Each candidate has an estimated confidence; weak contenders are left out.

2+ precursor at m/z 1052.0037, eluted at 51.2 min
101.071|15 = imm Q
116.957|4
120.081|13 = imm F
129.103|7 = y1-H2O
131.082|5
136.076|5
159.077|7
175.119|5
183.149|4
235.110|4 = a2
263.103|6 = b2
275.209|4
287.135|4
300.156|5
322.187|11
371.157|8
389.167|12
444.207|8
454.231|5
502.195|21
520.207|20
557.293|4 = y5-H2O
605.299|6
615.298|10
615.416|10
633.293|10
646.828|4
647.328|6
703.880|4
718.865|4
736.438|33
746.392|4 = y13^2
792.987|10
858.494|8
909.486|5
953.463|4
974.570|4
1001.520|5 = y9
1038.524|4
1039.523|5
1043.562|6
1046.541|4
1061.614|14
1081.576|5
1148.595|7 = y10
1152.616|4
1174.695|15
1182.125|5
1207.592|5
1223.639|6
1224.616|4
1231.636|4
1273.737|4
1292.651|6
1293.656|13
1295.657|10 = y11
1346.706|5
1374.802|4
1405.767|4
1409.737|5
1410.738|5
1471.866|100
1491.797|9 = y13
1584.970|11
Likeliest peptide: FDFSDPVFFNQIAELGEK, leaning
Observed mass: 2101.993 Da

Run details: Species listed for the study: Cellulophaga lytica and Pseudosulfitobacter pseudonitzschiae. Experimental condition: material: cells from agar colonies; medium: RMAR agar (1.2% agar). Protein cleavage by trypsin. MS2 spectra: HCD, acquired on Orbitrap Exploris 480.